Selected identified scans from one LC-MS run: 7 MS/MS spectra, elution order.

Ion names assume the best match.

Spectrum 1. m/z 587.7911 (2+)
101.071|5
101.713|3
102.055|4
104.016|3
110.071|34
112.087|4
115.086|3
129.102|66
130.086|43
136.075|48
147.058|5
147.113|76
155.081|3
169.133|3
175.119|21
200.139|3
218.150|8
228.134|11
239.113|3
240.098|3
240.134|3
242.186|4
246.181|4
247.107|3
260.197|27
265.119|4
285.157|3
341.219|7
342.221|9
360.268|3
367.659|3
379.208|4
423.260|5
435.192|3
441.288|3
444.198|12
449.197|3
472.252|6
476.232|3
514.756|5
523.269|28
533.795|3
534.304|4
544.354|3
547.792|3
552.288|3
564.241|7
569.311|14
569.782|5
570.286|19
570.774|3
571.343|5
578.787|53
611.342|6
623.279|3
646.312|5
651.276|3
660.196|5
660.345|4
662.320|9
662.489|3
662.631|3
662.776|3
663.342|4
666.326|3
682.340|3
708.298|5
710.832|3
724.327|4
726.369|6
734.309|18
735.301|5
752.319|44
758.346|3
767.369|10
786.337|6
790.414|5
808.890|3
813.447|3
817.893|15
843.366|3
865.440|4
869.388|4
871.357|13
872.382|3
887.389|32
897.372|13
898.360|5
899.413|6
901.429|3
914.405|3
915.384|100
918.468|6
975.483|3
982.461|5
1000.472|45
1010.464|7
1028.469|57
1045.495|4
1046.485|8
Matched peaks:
| m/z | ion |
|---|---|
| 147.113 | y1 |
| 260.197 | y2 |
| 423.260 | y3 |
| 611.342 | y5 |
| 726.369 | y6 |
| 523.269 | y8++ |
| 564.241 | b4 |
| 651.276 | b5 |
| 752.319 | b6 |
| 915.384 | b7 |
| 1028.469 | b8 |
| 129.102 | y1-H2O |
| 130.086 | y1-NH3 |
| 242.186 | y2-H2O |
| 865.440 | y7-NH3 |
| 514.756 | y8-NH3++ |
| 734.309 | b6-H2O |
| 735.301 | b6-NH3 |
| 367.659 | b6-H2O++ |
| 897.372 | b7-H2O |
| 898.360 | b7-NH3 |
| 1010.464 | b8-H2O |
| 102.055 | a1 |
| 265.119 | a2 |
| 623.279 | a5 |
| 724.327 | a6 |
| 887.389 | a7 |
| 1000.472 | a8 |
| 578.787 | prec-H2O++ |
| 112.087 | imm R-NH3 |
| 136.075 | imm Y |
Peptide: EYRDSTYLK [very high, 99%]

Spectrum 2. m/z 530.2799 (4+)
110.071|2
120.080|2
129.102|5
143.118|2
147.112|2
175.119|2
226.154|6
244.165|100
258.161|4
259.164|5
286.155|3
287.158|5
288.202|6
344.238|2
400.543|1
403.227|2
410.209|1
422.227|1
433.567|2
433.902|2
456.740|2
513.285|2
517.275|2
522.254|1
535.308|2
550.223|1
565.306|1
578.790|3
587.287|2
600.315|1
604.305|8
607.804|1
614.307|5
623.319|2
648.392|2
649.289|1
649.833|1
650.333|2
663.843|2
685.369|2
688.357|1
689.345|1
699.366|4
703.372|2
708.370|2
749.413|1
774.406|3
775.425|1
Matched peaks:
| m/z | ion |
|---|---|
| 175.119 | y1 |
| 288.202 | y2 |
| 403.227 | y3 |
| 517.275 | y4 |
| 604.305 | y5 |
| 703.372 | y6 |
| 774.406 | y7 |
| 623.319 | b11++ |
| 708.370 | b13++ |
| 587.287 | y5-NH3 |
| 685.369 | y6-H2O |
| 550.223 | b5-H2O |
| 649.289 | b6-H2O |
| 578.790 | b10-H2O++ |
| 614.307 | b11-H2O++ |
| 663.843 | b12-H2O++ |
| 699.366 | b13-H2O++ |
| 110.071 | imm H |
Peptide: ETAHEVIKEHAVAVSNDLR [high, 90%]

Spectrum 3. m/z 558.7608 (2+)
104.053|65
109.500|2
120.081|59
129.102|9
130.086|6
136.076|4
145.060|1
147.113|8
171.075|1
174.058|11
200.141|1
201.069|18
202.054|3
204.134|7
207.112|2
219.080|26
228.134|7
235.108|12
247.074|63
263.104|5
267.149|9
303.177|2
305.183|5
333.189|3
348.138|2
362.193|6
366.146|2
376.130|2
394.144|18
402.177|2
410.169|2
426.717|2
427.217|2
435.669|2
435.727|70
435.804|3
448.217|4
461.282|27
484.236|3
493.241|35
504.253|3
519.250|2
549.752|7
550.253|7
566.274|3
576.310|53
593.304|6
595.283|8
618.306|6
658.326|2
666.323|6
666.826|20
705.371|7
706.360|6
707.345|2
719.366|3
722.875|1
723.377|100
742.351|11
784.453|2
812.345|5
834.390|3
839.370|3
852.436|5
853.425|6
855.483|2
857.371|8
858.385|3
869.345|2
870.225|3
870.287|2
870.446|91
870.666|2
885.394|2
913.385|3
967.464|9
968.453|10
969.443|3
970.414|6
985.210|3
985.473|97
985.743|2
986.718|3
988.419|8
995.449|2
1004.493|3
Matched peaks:
| m/z | ion |
|---|---|
| 147.113 | y1 |
| 204.134 | y2 |
| 305.183 | y3 |
| 461.282 | y4 |
| 576.310 | y5 |
| 723.377 | y6 |
| 362.193 | y6++ |
| 870.446 | y7 |
| 435.727 | y7++ |
| 985.473 | y8 |
| 493.241 | y8++ |
| 247.074 | b2 |
| 394.144 | b3 |
| 812.345 | b6 |
| 913.385 | b7 |
| 970.414 | b8 |
| 129.102 | y1-H2O |
| 130.086 | y1-NH3 |
| 705.371 | y6-H2O |
| 852.436 | y7-H2O |
| 853.425 | y7-NH3 |
| 426.717 | y7-H2O++ |
| 427.217 | y7-NH3++ |
| 967.464 | y8-H2O |
| 968.453 | y8-NH3 |
| 484.236 | y8-H2O++ |
| 376.130 | b3-H2O |
| 219.080 | a2 |
| 366.146 | a3 |
| 885.394 | a7 |
| 549.752 | prec-H2O++ |
| 235.108 | DF-CO internal |
| 263.104 | DF internal |
| 410.169 | DFF internal |
| 566.274 | FFDR internal |
| 104.053 | imm M |
| 120.081 | imm F |
| 550.253 | prec-H2O++ M+1 |
Peptide: MDFFDRTGK [very high, 99%]

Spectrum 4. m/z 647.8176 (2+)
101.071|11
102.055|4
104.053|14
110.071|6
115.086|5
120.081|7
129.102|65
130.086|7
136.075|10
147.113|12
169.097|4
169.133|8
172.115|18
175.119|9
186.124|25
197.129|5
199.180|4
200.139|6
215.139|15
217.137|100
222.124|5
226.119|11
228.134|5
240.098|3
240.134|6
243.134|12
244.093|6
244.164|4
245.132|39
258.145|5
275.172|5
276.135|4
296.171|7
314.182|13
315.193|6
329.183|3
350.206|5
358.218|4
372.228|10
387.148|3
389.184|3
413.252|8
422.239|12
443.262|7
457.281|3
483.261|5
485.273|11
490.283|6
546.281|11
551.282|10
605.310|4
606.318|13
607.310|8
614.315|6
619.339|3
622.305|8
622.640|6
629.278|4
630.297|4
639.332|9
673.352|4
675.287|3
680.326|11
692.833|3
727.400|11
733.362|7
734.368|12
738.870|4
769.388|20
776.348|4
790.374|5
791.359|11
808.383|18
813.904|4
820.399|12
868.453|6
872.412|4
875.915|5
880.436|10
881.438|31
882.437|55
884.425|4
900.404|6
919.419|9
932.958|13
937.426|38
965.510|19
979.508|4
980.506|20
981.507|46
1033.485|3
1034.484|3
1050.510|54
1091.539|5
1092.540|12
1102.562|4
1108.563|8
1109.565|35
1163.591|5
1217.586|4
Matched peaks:
| m/z | ion |
|---|---|
| 147.113 | y1 |
| 275.172 | y2 |
| 422.239 | y3 |
| 551.282 | y4 |
| 680.326 | y5 |
| 808.383 | y6 |
| 937.426 | y7 |
| 1050.510 | y8 |
| 1163.591 | y9 |
| 245.132 | b2 |
| 358.218 | b3 |
| 129.102 | y1-H2O |
| 130.086 | y1-NH3 |
| 258.145 | y2-NH3 |
| 790.374 | y6-H2O |
| 791.359 | y6-NH3 |
| 919.419 | y7-H2O |
| 1033.485 | y8-NH3 |
| 217.137 | a2 |
| 387.148 | EQE internal |
| 101.071 | imm Q |
| 102.055 | imm E |
| 104.053 | imm M |
| 120.081 | imm F |
| 1034.484 | y8-NH3 M+1 |
Peptide: MIIEQEEFQK [high, 90%]
Further peaks fit a co-eluting peptide: GKQVFQDMLAR (2+), giving y1 175.119, b2 186.124, b3 314.182, b4 413.252, y4 490.283, y5 605.310, y6 733.362, y7 880.436, y8 979.508

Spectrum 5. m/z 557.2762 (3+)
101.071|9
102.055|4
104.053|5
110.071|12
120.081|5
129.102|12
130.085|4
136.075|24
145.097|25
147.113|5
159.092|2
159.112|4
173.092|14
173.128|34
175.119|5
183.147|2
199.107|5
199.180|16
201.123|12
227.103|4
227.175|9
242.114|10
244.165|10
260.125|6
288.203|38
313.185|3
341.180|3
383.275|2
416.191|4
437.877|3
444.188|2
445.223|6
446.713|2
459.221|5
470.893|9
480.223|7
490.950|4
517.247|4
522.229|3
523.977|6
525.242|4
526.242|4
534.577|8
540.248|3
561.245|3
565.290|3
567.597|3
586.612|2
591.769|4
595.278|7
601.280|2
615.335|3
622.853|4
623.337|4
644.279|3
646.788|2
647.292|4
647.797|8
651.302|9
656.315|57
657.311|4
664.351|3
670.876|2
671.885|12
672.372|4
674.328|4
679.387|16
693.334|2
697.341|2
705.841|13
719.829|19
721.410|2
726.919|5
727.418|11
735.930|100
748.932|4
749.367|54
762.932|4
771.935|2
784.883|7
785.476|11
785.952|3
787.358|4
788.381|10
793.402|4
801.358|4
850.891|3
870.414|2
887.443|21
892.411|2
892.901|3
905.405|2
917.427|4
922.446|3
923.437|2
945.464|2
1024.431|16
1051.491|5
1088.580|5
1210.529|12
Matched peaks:
| m/z | ion |
|---|---|
| 175.119 | y1 |
| 656.315 | y11++ |
| 749.367 | y12++ |
| 784.883 | y13++ |
| 173.092 | b2 |
| 145.097 | a2 |
| 102.055 | imm E |
| 120.081 | imm F |
| 159.092 | imm W |
Peptide: TAWFGIDFGRETNR [high, 90%]

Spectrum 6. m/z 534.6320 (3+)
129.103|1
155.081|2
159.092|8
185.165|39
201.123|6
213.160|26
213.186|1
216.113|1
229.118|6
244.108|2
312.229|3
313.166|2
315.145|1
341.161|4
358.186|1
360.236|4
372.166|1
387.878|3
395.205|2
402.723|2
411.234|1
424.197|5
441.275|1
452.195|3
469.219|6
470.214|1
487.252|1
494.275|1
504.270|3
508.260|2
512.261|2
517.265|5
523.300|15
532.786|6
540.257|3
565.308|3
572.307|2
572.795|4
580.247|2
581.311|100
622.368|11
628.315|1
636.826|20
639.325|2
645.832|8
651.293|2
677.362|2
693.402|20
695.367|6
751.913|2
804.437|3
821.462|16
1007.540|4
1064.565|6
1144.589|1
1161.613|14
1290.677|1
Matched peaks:
| m/z | ion |
|---|---|
| 360.236 | y3 |
| 523.300 | y4 |
| 622.368 | y5 |
| 693.402 | y6 |
| 821.462 | y7 |
| 411.234 | y7++ |
| 1007.540 | y8 |
| 504.270 | y8++ |
| 1064.565 | y9 |
| 532.786 | y9++ |
| 1161.613 | y10 |
| 581.311 | y10++ |
| 645.832 | y11++ |
| 695.367 | y12++ |
| 751.913 | y13++ |
| 213.160 | b2 |
| 312.229 | b3 |
| 441.275 | b4 |
| 129.103 | y1-H2O |
| 804.437 | y7-NH3 |
| 402.723 | y7-NH3++ |
| 1144.589 | y10-NH3 |
| 572.795 | y10-NH3++ |
| 636.826 | y11-H2O++ |
| 185.165 | a2 |
| 155.081 | PG internal |
| 201.123 | VE-CO internal |
| 216.113 | GW-CO internal |
| 229.118 | VE internal |
| 244.108 | GW internal |
| 315.145 | WQ internal |
| 341.161 | PGW internal |
| 372.166 | GWQ internal |
| 469.219 | PGWQ internal |
| 540.257 | PGWQA internal |
| 639.325 | PGWQAV internal |
| 159.092 | imm W |
Peptide: VLVEPGWQAVYGRK [very high, 99%]

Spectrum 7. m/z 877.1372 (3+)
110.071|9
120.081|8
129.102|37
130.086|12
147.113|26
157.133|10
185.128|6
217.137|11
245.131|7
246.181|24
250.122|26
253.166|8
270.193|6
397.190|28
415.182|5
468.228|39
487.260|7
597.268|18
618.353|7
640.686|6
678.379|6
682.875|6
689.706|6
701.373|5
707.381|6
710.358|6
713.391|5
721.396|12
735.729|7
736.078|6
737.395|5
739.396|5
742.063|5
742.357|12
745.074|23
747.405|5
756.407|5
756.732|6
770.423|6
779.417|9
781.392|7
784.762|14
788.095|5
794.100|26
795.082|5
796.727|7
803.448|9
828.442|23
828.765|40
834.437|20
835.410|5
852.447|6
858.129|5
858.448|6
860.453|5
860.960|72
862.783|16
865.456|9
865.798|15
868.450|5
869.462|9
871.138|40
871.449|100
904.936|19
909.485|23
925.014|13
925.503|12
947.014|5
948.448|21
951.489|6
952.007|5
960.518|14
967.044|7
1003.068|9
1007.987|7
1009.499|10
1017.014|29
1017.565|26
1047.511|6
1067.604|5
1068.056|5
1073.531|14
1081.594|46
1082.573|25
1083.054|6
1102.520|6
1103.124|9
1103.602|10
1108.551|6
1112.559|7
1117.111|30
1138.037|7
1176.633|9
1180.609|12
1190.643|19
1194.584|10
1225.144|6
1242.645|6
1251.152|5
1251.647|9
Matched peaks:
| m/z | ion |
|---|---|
| 147.113 | y1 |
| 250.122 | y2 |
| 397.190 | y3 |
| 468.228 | y4 |
| 597.268 | y5 |
| 710.358 | y6 |
| 781.392 | y7 |
| 909.485 | y8 |
| 1009.499 | y18++ |
| 1180.609 | y21++ |
| 270.193 | b2 |
| 618.353 | b11++ |
| 682.875 | b12++ |
| 803.448 | b14++ |
| 860.960 | b15++ |
| 925.014 | b16++ |
| 960.518 | b17++ |
| 1081.594 | b19++ |
| 1117.111 | b20++ |
| 1190.643 | b21++ |
| 129.102 | y1-H2O |
| 130.086 | y1-NH3 |
| 253.166 | b2-NH3 |
| 852.447 | b15-NH3++ |
| 952.007 | b17-NH3++ |
| 871.138 | prec-H2O+++ |
| 871.449 | prec-NH3+++ |
| 157.133 | AI-CO internal |
| 185.128 | AI internal |
| 110.071 | imm H |
| 120.081 | imm F |
Peptide: IRTQISAAHTREQLDKAIEAFCK [very high, 99%]

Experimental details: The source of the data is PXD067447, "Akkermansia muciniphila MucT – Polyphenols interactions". The sample derives from Akkermansia muciniphila ATCC BAA-835. Experimental condition: strain: MucT (ATCC BAA-835); material: cells; medium: basal medium; treatment: vehicle control; time: 21 h. Digestion of the proteins employed trypsin. Which instrument and fragmentation? Orbitrap Exploris 480 and HCD.